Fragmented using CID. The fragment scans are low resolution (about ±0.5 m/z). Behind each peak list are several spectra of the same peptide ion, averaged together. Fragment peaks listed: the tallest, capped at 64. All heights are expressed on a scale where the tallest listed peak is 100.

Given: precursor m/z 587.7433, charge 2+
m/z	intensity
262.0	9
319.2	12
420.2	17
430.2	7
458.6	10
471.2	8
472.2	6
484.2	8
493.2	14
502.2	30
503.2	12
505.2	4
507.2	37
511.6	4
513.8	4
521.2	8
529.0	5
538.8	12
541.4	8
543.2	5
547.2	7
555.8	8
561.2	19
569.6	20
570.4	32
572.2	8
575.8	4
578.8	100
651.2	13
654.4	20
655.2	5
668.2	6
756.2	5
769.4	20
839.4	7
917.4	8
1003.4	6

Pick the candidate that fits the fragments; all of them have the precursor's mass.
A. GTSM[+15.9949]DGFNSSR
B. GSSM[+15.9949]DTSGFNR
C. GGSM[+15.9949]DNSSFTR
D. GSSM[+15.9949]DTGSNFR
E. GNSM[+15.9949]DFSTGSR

GNSM[+15.9949]DFSTGSR, listed as E. Counting the matched b and y ions gives 1 for A, 2 for B, 0 for C, 1 for D and 11 for E.

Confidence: secure
Explained peaks: 578.8 [p-H2O^2], 507.2 [y5], 502.2 [y9^2], 769.4 [y7], 654.4 [y6], 420.2 [y4], 493.2 [a5 or y9-H2O^2], 651.2 [b6-NH3], 319.2 [y3], 458.6 [y8^2], 262.0 [y2], 521.2 [b5], 839.4 [b8-NH3], 1003.4 [y9], 668.2 [b6]